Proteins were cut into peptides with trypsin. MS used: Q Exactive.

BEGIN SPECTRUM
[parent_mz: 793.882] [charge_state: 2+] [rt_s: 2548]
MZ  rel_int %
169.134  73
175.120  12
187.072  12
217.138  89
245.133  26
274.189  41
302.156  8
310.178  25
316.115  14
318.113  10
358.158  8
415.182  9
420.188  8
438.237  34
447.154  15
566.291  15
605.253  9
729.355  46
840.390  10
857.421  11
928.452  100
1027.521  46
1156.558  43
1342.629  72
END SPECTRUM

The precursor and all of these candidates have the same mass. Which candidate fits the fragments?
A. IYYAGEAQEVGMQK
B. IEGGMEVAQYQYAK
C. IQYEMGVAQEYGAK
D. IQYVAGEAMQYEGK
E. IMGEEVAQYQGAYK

E, sequence IMGEEVAQYQGAYK. The b and y ion matches total 0 for A, 0 for B, 1 for C, 0 for D and 11 for E.

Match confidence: near certain
Fragment annotation: 187.072 (internal GE) | 217.138 (a2) | 245.133 (b2) | 302.156 (b3) | 310.178 (y2) | 316.115 (internal GEE) | 318.113 (internal MGE) | 358.158 (internal EEV) | 415.182 (internal GEEV) | 420.188 (internal QYQ) | 438.237 (y4) | 447.154 (internal MGEE) | 566.291 (y5) | 729.355 (y6) | 840.390 (b8-H2O) | 857.421 (y7) | 928.452 (y8) | 1027.521 (y9) | 1156.558 (y10) | 1342.629 (y12)